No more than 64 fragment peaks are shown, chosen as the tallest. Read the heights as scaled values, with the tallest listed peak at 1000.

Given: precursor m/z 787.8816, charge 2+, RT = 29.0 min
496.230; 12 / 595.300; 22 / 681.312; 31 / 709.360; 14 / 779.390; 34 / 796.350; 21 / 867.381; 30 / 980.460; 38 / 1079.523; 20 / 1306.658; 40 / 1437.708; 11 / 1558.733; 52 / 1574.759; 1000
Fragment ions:
681.312  y5
796.350  y6
867.381  y7
980.460  y8
1079.523  y9
1306.658  y11
1437.708  y12
496.230  b4
595.300  b5
1574.759  parent
Top hit: HMNLVLADTEEFR
Certainty: 0.99
Mods: none
Chemical formula: C68H107N19O22S
Theoretical neutral mass: 1573.7559 Da
Bonds covered: 7 of 12
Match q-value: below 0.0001
Protein: Sm protein B (PDIGIT_LOCUS15001, A0A9W4UVP5)
Measured neutral mass: 1573.749 Da
Order taken from the database: N3-L4, T9-R13

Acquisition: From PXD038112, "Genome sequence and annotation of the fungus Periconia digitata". Sampled organism(s): Periconia digitata. The sample: strain: Y3 (CNCM I-4278); material: mycelium. Proteolytic enzyme: trypsin. Mass spectrometer used: timsTOF Pro.